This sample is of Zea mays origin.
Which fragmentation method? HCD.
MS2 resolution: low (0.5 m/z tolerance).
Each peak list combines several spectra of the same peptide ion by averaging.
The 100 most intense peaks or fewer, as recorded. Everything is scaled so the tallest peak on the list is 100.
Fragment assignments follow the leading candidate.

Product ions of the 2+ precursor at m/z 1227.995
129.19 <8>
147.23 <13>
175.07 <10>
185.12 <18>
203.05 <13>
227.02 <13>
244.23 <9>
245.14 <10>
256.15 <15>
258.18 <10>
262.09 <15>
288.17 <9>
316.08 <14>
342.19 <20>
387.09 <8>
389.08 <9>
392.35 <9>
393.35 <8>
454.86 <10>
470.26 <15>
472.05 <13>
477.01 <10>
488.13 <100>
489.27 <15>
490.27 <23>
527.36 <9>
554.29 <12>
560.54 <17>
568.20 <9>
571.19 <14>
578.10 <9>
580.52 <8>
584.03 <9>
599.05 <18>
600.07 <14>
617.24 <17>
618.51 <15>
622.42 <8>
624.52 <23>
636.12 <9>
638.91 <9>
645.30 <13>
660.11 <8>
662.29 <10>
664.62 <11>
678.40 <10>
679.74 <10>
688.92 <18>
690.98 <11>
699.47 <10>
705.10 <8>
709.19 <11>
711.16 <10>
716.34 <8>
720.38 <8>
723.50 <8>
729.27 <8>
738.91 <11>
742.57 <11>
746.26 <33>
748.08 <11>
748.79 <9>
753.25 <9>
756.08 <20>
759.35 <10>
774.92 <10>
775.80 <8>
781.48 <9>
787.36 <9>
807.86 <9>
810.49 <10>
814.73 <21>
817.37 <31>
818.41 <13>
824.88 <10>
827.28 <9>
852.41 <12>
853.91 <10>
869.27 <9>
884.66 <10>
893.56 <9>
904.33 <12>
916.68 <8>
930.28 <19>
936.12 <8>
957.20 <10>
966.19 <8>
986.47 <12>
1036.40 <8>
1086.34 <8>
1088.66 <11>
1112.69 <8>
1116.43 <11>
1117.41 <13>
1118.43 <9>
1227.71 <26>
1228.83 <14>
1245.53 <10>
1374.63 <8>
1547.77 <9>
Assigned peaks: 147.23 [y1 +K], 262.09 [y2 +D], 488.13 [y4 +PE], 617.24 [y5 +E], 746.26 [y6 +E], 817.37 [y7 +A], 930.28 [y8 +L], 1116.43 [y10 +GE], 1245.53 [y11 +E], 1374.63 [y12 +E], 203.05 [b2 +TT], 490.27 [b5 +ATD], 729.27 [y6-NH3], 185.12 [b2-H2O], 256.15 [b3-H2O], 472.05 [b5-H2O], 571.19 [b6-H2O], 175.07 [a2], 489.27 [y4 isotope], 818.41 [y7 isotope]
Possible sequences:
1. TTATDVDDDM[Oxidation]EEGELAEEPEDK, 0.99
Modifications: oxidation on M10
Monoisotopic mass: 2453.9752 Da
Backbone bonds with an ion: 12 of 21
Order taken from the database: A3-D5, V6-M10, G13-E14, P19-E20